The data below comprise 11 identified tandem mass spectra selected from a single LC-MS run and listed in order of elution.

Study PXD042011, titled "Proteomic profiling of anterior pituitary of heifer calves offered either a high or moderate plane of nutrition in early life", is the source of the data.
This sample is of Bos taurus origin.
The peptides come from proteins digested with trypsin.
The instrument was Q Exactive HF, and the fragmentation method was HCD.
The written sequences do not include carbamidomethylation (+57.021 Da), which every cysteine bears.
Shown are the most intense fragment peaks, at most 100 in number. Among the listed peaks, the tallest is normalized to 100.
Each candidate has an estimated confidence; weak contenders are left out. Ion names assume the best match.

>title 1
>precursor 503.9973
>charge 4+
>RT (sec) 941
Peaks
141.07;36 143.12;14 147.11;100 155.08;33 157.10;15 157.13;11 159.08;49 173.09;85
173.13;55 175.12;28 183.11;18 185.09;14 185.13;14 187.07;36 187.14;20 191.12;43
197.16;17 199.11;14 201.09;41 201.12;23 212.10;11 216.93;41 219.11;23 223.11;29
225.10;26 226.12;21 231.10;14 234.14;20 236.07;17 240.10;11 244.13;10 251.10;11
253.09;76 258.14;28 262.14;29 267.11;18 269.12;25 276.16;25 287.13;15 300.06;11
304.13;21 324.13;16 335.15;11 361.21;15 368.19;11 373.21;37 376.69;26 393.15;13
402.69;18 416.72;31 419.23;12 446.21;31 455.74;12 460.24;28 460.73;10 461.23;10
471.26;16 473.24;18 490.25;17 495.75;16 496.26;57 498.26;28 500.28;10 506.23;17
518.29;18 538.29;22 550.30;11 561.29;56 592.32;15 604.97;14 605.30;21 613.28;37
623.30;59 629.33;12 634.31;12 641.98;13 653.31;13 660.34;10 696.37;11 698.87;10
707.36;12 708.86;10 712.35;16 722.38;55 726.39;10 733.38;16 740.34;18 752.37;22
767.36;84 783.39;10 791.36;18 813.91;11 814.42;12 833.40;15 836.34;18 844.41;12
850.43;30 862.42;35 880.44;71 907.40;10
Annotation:
  147.11 y1
  173.09 a2
  199.11 y3^2
  201.09 b2
  234.14 y2
  240.10 b3-18
  498.26 y4
  604.97 y16^3
  605.30 y16^3 isotope
  613.28 y5
  698.87 y12^2
  712.35 y6
  783.39 y7
  813.91 y14^2
  814.42 y14^2 isotope
  844.41 b8
Assignment: AEGETEVKKEEAVDTYSK
Reliability: near certain
Elemental formula: C85H137N21O35; Theoretical neutral mass: 2011.9586 Da; Backbone bonds with an ion: 11 of 17; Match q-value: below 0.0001
Apparently also in the isolation window: KINDYVEK (2+), giving y2 276.16, b4 471.26, y4 538.29, y5 653.31, y6 767.36, y7 880.44

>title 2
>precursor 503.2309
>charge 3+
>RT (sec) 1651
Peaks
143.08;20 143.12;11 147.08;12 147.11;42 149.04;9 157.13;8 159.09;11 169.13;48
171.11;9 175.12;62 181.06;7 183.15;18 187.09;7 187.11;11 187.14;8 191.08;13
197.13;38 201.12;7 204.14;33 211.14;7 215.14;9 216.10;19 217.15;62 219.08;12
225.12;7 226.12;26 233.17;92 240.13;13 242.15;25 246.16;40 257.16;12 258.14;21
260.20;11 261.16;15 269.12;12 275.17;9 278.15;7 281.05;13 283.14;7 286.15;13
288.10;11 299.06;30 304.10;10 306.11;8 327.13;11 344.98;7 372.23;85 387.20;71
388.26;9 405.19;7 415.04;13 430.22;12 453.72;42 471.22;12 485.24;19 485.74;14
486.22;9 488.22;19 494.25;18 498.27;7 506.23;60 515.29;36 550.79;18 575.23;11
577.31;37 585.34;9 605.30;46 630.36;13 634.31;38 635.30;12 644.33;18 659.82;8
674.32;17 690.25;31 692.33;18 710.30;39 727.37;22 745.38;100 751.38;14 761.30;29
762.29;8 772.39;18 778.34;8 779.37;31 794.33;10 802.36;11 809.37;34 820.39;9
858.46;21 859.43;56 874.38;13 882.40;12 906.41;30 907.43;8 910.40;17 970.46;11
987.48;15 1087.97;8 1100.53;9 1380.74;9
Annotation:
  147.11 y1
  257.16 y2-18
  258.14 y2-17
  275.17 y2
  372.23 y3
  575.23 b5
  634.31 y5
  690.25 b6
  761.30 b7
  874.38 b8
Assignment: KSDEDDALMMPQK
Reliability: very likely
Elemental formula: C61H102N16O24S2; Theoretical neutral mass: 1506.6694 Da; Backbone bonds with an ion: 7 of 12; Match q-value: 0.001
Apparently also in the isolation window: ERYGVSSMIQSQEKPDR (4+), giving y1 175.12, b2 286.15, y3 387.20, b4 506.23, y4 515.29, b5 605.30, y5 644.33, y6 772.39, b7 779.37, y7 859.43, y8 987.48

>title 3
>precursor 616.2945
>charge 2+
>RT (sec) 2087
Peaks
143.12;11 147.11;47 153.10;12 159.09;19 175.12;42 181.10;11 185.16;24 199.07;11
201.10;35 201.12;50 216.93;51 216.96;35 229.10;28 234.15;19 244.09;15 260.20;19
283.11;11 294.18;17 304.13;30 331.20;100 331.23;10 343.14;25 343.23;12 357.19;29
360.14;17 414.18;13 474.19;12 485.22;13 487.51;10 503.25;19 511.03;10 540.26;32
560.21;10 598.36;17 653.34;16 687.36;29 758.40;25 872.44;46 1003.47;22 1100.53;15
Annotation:
  147.11 y1
  201.10 a2
  229.10 b2
  234.15 y2
  331.20 y3
  343.14 internal PMN
  360.14 b3
  414.18 internal PMNA
  474.19 b4
  503.25 y5
  687.36 y7
  758.40 y8
  872.44 y9
  1003.47 y10
  1100.53 y11
Assignment: MPMNAALGDPSK
Reliability: near certain
Elemental formula: C51H86N14O17S2; Theoretical neutral mass: 1230.5737 Da; Backbone bonds with an ion: 9 of 11; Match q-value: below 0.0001

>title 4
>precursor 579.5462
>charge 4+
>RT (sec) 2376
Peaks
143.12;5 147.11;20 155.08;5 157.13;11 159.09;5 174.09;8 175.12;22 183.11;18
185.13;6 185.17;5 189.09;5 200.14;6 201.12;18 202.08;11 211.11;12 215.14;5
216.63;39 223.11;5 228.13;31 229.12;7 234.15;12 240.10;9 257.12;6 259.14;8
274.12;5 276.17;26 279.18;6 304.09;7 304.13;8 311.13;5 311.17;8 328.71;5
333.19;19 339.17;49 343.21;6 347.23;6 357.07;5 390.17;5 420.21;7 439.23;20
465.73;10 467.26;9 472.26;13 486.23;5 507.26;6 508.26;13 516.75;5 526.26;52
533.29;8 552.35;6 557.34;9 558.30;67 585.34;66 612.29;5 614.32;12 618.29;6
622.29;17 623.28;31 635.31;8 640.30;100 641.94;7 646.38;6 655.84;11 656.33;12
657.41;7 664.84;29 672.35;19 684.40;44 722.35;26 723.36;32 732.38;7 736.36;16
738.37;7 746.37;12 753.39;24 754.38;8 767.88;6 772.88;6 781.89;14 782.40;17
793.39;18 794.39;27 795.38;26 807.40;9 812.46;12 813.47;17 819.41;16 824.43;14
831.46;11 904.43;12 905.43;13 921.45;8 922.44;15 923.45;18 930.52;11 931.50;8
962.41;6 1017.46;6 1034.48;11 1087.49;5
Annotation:
  175.12 y1
  259.14 y2-17
  276.17 y2
  439.23 y3
  526.26 y4
  552.35 b5-18
  614.32 b10^2
  622.29 y5-18
  623.28 y5-17
  640.30 y5
  655.84 b11-18^2
  656.33 b11-17^2
  664.84 b11^2
  736.36 y6-17
  746.37 b12^2
  753.39 y6
  772.88 b13-18^2
  781.89 b13^2
  782.40 b13^2 isotope
  807.40 y7-17
  824.43 y7
Assignment: KLNITREEQDTYALNSYTR
Reliability: near certain
Elemental formula: C99H159N29O35; Theoretical neutral mass: 2314.1553 Da; Backbone bonds with an ion: 9 of 18; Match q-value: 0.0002
Apparently also in the isolation window: SRDLLVQQASQCLSK (3+), giving y1 147.11, y2 234.15, y3 347.23, y4 507.26, b5 585.34, y5 635.31, b6 684.40, y6 722.35, y7 793.39, b7 812.46, y8 921.45

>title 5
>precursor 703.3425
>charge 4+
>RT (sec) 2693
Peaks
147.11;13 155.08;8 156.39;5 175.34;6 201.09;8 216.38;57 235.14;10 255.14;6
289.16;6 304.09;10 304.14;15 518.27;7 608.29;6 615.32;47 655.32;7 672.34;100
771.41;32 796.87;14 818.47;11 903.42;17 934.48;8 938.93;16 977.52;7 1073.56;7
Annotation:
  155.08 internal GP
  289.16 y2
  518.27 y4
  608.29 b10^2
  615.32 y5
  655.32 y6-17
  672.34 y6
  771.41 y7
  796.87 b13^2
  903.42 b16^2
  934.48 y8
  938.93 b17^2
Assignment: TYTVRNEHVDYVDVGGAYVGPTQNR
Reliability: very likely
Elemental formula: C122H184N36O41; Theoretical neutral mass: 2809.3420 Da; Backbone bonds with an ion: 9 of 24; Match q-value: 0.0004

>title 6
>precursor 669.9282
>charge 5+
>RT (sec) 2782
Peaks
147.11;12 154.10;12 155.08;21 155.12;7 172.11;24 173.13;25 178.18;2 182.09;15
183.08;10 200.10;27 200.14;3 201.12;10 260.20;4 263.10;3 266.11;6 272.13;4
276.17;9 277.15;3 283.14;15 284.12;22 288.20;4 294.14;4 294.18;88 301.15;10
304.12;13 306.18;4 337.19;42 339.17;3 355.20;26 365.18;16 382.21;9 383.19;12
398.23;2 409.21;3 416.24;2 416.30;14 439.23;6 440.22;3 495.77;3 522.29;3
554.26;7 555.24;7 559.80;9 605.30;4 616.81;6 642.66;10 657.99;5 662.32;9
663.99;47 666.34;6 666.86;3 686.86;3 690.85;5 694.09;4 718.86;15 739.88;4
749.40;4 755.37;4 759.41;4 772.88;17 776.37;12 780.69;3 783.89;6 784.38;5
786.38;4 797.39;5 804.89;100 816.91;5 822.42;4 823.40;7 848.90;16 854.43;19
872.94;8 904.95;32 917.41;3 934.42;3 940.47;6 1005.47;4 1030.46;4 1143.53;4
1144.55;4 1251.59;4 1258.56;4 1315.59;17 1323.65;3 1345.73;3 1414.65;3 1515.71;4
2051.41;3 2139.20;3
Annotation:
  147.11 y1
  200.10 b4-17^2
  200.14 y3-17^2
  416.30 y3
  439.23 b8^2
  495.77 b9^2
  559.80 b10^2
  616.81 y10^2
  666.34 y11^2
  690.85 b12^2
  739.88 y12^2
  749.40 b7
  755.37 b13^2
  783.89 b14^2
  797.39 y13^2
  934.42 b17^2
Assignment: ASTRPVHQIQFDEGADDFVDREETADLRK
Reliability: very likely
Elemental formula: C142H221N43O51; Theoretical neutral mass: 3344.6022 Da; Backbone bonds with an ion: 13 of 28; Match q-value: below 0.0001

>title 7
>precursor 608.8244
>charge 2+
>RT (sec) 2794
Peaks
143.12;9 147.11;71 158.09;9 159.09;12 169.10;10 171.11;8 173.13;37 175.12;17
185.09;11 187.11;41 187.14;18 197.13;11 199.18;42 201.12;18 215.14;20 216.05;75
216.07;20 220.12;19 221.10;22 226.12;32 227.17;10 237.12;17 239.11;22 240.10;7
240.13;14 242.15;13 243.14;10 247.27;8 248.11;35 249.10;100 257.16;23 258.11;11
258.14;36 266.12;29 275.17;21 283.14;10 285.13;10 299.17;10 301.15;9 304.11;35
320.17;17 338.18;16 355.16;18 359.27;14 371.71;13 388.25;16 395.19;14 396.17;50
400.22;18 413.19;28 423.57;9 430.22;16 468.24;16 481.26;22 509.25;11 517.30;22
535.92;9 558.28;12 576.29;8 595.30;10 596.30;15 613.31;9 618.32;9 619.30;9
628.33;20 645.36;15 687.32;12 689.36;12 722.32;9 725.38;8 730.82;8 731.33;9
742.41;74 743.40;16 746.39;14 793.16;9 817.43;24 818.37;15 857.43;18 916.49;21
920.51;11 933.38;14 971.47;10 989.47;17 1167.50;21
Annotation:
  147.11 y1
  283.14 b3-18
  301.15 b3
  359.27 y3
  400.22 b4
  628.33 b6
  817.43 y7
  916.49 y8
  971.47 b9
Assignment: DGKVDIDDLVK
Reliability: very likely
Elemental formula: C52H89N13O20; Theoretical neutral mass: 1215.6347 Da; Backbone bonds with an ion: 6 of 10; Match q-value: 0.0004
Apparently also in the isolation window: QHFISFDSDRSGTVDPQELQK (4+), giving b2 266.12, y2 275.17, y3 388.25, b3 413.19, y4 517.30, b5 613.31, y6 742.41

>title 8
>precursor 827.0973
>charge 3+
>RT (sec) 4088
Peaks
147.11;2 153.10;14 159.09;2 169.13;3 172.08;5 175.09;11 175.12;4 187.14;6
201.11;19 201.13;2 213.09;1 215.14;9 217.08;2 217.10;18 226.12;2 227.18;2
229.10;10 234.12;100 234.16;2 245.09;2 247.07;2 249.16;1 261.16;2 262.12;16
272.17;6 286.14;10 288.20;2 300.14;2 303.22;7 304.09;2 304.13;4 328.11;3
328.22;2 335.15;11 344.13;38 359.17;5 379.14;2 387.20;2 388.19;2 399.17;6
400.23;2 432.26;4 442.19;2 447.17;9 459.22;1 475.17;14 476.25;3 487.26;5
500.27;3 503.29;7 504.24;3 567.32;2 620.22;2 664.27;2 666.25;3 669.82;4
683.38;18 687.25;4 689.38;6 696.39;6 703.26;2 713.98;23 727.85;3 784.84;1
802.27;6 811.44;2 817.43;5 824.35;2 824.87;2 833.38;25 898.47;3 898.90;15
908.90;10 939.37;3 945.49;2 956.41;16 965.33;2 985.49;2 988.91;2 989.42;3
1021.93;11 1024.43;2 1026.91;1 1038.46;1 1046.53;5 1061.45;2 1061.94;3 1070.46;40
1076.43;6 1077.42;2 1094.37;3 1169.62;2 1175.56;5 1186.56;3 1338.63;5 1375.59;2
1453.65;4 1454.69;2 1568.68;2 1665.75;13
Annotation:
  175.12 y1
  187.14 a2
  215.14 b2
  272.17 y2
  328.22 b3
  400.23 y3
  487.26 y4
  500.27 b5
  683.38 y6
  696.39 b7
  811.44 y7
  898.47 y8
Assignment: TLLGDPVPSLSAAASNSSQPVSQPR
Reliability: very likely
Elemental formula: C105H175N31O38; Theoretical neutral mass: 2478.2714 Da; Backbone bonds with an ion: 11 of 24; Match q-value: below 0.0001
Apparently also in the isolation window: GDLFACPQTDSLVHCISEDCR (3+), giving b3 286.14, y2 335.15, b6 664.27, y5 666.25, y7 939.37, y8 1076.43

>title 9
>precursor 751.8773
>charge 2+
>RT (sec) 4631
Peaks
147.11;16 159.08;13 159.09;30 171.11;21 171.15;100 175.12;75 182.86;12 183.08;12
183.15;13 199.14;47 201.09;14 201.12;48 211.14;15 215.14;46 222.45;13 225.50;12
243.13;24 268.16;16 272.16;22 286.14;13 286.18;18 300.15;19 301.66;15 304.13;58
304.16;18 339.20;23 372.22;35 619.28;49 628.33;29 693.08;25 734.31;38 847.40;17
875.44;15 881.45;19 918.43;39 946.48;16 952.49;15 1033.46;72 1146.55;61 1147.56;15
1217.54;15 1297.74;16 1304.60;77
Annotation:
  159.08 internal SA
  159.09 imm. W
  171.15 a2
  175.12 y1
  199.14 b2
  268.16 b3-18
  272.16 internal SAL
  286.18 b3
  300.15 internal ALD
  304.16 y2
  339.20 b4-18
  619.28 y4
  734.31 y5
  847.40 y6
  918.43 y7
  1033.46 y8
  1146.55 y9
  1304.60 y11
Assignment: VVSALDALDWEER
Reliability: near certain
Elemental formula: C66H103N17O23; Theoretical neutral mass: 1501.7413 Da; Backbone bonds with an ion: 10 of 12; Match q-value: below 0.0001

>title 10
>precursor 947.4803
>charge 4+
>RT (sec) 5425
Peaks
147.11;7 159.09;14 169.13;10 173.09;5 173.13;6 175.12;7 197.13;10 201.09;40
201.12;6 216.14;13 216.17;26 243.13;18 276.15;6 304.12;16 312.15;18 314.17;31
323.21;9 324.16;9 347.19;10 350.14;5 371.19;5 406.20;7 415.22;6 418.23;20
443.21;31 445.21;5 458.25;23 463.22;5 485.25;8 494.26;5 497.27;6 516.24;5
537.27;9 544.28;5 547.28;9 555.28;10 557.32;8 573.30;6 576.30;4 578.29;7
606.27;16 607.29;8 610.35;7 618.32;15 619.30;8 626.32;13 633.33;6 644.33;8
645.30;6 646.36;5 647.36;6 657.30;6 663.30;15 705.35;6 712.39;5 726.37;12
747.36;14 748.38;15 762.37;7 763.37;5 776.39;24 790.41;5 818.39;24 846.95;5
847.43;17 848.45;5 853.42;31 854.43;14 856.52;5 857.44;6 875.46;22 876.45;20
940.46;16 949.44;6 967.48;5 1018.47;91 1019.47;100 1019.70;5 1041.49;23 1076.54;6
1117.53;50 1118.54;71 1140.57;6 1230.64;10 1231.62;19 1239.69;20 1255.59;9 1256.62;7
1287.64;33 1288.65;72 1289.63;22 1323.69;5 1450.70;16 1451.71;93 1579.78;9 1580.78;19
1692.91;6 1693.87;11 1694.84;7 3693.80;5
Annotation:
  159.09 imm. W
  173.09 a2
  175.12 y1
  201.09 b2
  312.15 internal PVD
  323.21 internal PPK
  324.16 internal PPE
  415.22 internal VDVT
  485.25 y3
  555.28 b6-18
  573.30 b6
  619.30 y11-18^2
  626.32 b7-18
  644.33 b7
  646.36 internal PPEPPK
  657.30 y5
  726.37 y13^2
  853.42 y7
  940.46 y8
  967.48 b10
  1041.49 y9
  1076.54 b20^2
  1140.57 y10
  1255.59 y11
  1451.71 y13
Assignment: EAATTVAPPEPPKPPPQEQWAIPVDVTSPVGDFYR
Reliability: very likely
Elemental formula: C174H260N42O53; Theoretical neutral mass: 3785.8941 Da; Backbone bonds with an ion: 14 of 34; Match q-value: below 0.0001
Apparently also in the isolation window: AELEYGLVAEAEAEAAEK (2+), giving y1 147.11, y2 276.15, b3 314.17, y3 347.19, y4 418.23, b4 443.21, y5 547.28, y6 618.32, b6 663.30, b7 776.39, y8 818.39, b8 875.46, y10 1018.47

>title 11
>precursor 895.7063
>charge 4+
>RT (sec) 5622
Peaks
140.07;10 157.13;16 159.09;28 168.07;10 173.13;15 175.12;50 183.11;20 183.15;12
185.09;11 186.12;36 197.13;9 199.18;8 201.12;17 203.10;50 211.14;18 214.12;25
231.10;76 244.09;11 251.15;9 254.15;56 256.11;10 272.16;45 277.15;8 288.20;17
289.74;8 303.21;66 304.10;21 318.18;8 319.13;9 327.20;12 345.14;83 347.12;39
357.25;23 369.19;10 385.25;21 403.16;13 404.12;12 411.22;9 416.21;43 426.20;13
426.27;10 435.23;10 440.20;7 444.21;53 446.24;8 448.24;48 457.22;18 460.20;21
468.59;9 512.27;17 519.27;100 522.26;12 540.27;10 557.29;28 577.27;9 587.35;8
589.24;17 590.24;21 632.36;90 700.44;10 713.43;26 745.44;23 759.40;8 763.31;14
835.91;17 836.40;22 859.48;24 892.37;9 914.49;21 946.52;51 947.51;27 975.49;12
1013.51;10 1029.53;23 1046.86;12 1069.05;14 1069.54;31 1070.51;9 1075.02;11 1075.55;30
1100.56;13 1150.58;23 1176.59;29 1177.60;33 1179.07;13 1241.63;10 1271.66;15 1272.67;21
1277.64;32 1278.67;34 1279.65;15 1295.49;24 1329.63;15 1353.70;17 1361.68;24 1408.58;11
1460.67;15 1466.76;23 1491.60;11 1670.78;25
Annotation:
  175.12 y1
  203.10 a2
  231.10 b2
  303.21 y2
  327.20 internal NVL
  345.14 b3
  411.22 internal PVVD
  416.21 a4
  426.20 b4-18
  426.27 internal NVLV
  444.21 b4
  540.27 b5-17
  557.29 b5
  713.43 y6
  835.91 y15^2
  914.49 y8
  975.49 y26^3
  1029.53 y9
  1075.02 y19^2
  1100.56 y10
  1179.07 y21^2
  1329.63 y12
  1460.67 y13
Assignment: TENVLVDEPLIHATTYIPLMDNADSNPVVDKR
Reliability: near certain
Elemental formula: C156H251N41O53S; Theoretical neutral mass: 3578.7927 Da; Backbone bonds with an ion: 16 of 31; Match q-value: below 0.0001